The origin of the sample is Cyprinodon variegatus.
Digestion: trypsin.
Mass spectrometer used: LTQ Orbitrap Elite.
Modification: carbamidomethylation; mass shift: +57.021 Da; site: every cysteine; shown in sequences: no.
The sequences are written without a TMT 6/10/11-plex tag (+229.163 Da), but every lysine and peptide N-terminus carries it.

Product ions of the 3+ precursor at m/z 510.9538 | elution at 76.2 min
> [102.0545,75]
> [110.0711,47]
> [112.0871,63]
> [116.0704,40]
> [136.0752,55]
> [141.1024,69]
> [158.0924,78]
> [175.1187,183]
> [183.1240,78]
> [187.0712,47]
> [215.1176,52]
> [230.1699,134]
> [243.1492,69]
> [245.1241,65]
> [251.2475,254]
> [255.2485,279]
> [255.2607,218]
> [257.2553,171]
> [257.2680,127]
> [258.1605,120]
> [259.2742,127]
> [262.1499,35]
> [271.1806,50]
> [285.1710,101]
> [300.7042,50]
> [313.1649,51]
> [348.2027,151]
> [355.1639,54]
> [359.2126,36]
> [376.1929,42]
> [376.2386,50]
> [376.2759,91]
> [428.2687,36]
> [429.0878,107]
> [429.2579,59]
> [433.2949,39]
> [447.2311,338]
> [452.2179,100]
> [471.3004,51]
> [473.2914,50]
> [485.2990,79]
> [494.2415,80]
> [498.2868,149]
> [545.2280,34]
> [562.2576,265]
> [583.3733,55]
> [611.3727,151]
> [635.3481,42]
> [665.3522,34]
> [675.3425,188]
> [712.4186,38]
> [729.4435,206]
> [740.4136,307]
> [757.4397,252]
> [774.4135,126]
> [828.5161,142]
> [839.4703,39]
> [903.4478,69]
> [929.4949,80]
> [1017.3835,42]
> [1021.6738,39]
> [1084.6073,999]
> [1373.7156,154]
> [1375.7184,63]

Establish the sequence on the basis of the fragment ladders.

Precursor: m/z 510.9538; charge: 3+; neutral mass: 1529.840 Da.

y ions, from the C-terminus, starting at water plus a proton (19.018):
y1 175.1187: +156.1009 = R
y2 262.1499: +87.0312 = S
y3 376.1929: +114.0430 = N
y4 447.2311: +71.0382 = A
y5 562.2576: +115.0265 = D
y6 675.3425: +113.0849 = L/I
y7 774.4135: +99.0710 = V
y8 903.4478: +129.0343 = E
From the final y ion to the whole peptide (MH+): 627.40 = a gap, left open

From a start of one proton (1.007), the b ions read from the N-terminal end:
b1 359.2126: +358.2053 = E with the terminal +229.16
b 757.4397: +398.2271 = a gap, left open

Joining the ladders at b 359.2126 and y 903.4478: 269.19 = perhaps L/I + R (order unknown)

Together the steps give E[gap 269.19]EVLDANSR, with each open stretch written as its mass. L stands for leucine or isoleucine, which have the same mass.

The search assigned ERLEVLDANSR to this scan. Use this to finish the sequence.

269.19 = RL (calculated 269.185)
Total: 1529.836 Da calculated, 1529.840 Da from the precursor.

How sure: 0.99
Peaks accounted for: 102.0545 imm. E, 112.0871 imm. R-NH3, 158.0924 y1-NH3, 175.1187 y1, 187.0712 DA internal, 230.1699 tag ion, 245.1241 y2-NH3, 258.1605 b2++, 262.1499 y2, 359.2126 b1, 376.1929 y3, 447.2311 y4, 485.2990 b6++, 498.2868 b2-NH3, 545.2280 y5-NH3, 562.2576 y5, 611.3727 b3-NH3, 635.3481 b9++, 675.3425 y6, 729.4435 a4, 740.4136 b4-NH3, 757.4397 b4, 774.4135 y7, 903.4478 y8